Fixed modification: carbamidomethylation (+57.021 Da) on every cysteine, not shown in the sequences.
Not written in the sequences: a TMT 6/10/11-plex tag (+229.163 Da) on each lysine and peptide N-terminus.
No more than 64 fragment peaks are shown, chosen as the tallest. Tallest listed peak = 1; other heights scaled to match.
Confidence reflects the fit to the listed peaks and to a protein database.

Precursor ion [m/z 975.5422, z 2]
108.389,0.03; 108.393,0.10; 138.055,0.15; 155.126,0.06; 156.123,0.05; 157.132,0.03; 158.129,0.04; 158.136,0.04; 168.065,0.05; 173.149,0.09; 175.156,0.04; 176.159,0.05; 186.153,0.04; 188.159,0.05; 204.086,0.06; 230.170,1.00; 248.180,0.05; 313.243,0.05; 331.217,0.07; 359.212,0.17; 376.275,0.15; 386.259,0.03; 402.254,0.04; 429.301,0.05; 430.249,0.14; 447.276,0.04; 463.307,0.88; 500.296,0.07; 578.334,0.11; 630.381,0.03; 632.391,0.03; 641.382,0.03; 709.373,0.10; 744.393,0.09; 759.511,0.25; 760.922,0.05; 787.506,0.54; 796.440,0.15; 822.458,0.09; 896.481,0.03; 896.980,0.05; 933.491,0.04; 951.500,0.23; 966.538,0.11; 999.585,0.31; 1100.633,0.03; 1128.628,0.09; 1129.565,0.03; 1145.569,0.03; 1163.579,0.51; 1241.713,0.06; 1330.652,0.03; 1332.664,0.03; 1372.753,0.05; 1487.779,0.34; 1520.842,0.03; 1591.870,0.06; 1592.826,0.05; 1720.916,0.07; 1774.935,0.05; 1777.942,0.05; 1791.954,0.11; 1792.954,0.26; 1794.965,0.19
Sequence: EAKPDELMDSK (99%)
Molecular formula: C76[13C]12H147N16[15N]3O27S
Calculated monoisotopic mass: 1949.0748 Da
Matched intensity: 74%
Bond coverage: 9 of 10
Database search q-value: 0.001
Source protein: Vesicle-associated membrane protein-associated protein A (Vapa, Q9WV55)
Residues: 115-125
Taxon: Mus musculus
Measured neutral mass: 1949.070 Da
Order taken from the database: P4-D5
Fragment ions:
108.389,0.03 unassigned; 108.393,0.10 unassigned; 138.055,0.15 unassigned; 155.126,0.06 unassigned; 156.123,0.05 unassigned; 157.132,0.03 unassigned; 158.129,0.04 unassigned; 158.136,0.04 unassigned; 168.065,0.05 unassigned; 173.149,0.09 unassigned; 175.156,0.04 unassigned; 176.159,0.05 unassigned; 186.153,0.04 unassigned; 188.159,0.05 unassigned; 204.086,0.06 unassigned; 230.170,1.00 intact tag; 248.180,0.05 unassigned; 313.243,0.05 unassigned; 331.217,0.07 a1; 359.212,0.17 b1; 376.275,0.15 y1; 386.259,0.03 unassigned; 402.254,0.04 a2; 429.301,0.05 internal AK; 430.249,0.14 b2; 447.276,0.04 unassigned; 463.307,0.88 y2; 500.296,0.07 b5^2+; 578.334,0.11 y3; 630.381,0.03 unassigned; 632.391,0.03 unassigned; 641.382,0.03 internal AKPD; 709.373,0.10 y4; 744.393,0.09 b9^2+; 759.511,0.25 a3; 760.922,0.05 y9^2+; 787.506,0.54 b3; 796.440,0.15 y10^2+; 822.458,0.09 y5; 896.481,0.03 unassigned; 896.980,0.05 unassigned; 933.491,0.04 y6-H2O; 951.500,0.23 y6; 966.538,0.11 prec-H2O^2+; 999.585,0.31 b5; 1100.633,0.03 a6; 1128.628,0.09 b6; 1129.565,0.03 unassigned; 1145.569,0.03 y8-H2O; 1163.579,0.51 y8; 1241.713,0.06 b7; 1330.652,0.03 unassigned; 1332.664,0.03 unassigned; 1372.753,0.05 b8; 1487.779,0.34 b9; 1520.842,0.03 y9; 1591.870,0.06 y10; 1592.826,0.05 unassigned; 1720.916,0.07 unassigned; 1774.935,0.05 unassigned; 1777.942,0.05 unassigned; 1791.954,0.11 unassigned; 1792.954,0.26 unassigned; 1794.965,0.19 unassigned

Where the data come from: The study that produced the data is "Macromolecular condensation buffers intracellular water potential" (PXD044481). Sample organism: Mus musculus. The sample: material: primary lung fibroblasts; tmt channels: control, hypoosmotic, hyperosmotic, low temperature, high temperature (duplicates) mixed in one run. Enzyme: trypsin. MS/MS on Q Exactive, fragmentation by HCD.